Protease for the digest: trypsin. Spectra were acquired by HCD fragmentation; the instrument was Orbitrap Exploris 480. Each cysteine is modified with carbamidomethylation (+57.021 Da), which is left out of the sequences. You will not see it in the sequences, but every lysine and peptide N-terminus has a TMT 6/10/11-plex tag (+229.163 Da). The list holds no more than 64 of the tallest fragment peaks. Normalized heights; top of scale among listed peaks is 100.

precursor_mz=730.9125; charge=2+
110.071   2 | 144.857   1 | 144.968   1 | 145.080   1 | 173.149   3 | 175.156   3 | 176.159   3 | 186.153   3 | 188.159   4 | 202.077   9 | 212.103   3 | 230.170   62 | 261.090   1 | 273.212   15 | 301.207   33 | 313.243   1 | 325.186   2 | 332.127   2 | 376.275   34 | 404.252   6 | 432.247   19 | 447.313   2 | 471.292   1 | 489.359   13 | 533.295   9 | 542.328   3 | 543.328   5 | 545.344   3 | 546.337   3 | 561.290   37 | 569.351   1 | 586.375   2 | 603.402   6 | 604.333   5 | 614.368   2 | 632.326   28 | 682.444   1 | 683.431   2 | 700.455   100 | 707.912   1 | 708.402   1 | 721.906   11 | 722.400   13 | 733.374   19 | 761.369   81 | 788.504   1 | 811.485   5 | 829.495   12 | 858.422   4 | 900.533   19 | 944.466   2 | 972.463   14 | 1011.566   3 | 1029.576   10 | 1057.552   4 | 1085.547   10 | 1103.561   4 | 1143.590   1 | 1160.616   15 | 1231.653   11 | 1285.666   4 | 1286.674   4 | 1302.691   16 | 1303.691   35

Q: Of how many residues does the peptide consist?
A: The peptide is 9 residues long.

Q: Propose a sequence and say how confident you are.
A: AMEAEPNLK (firm)

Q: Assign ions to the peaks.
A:
ion	m/z
y4	700.455
b5	761.369
intact tag	230.170
b3	561.290
y1	376.275
b1	301.207
b4	632.326
a5	733.374
b2	432.247
y6	900.533
a1	273.212
y8	1160.616
b7	972.463
y2	489.359
precursor-NH3(2+)	722.400
y5	829.495
precursor-H2O(2+)	721.906
y7	1029.576
b8	1085.547
a3	533.295
y3	603.402
a2	404.252
y5-H2O	811.485
a4	604.333
a8	1057.552
b6	858.422
y7-H2O	1011.566
internal-PN	212.103
a7	944.466
y4-NH3	683.431
internal-PNL	325.186
y3-NH3	586.375
internal-MEA	332.127
y4-H2O	682.444
internal-ME	261.090
y8-NH3	1143.590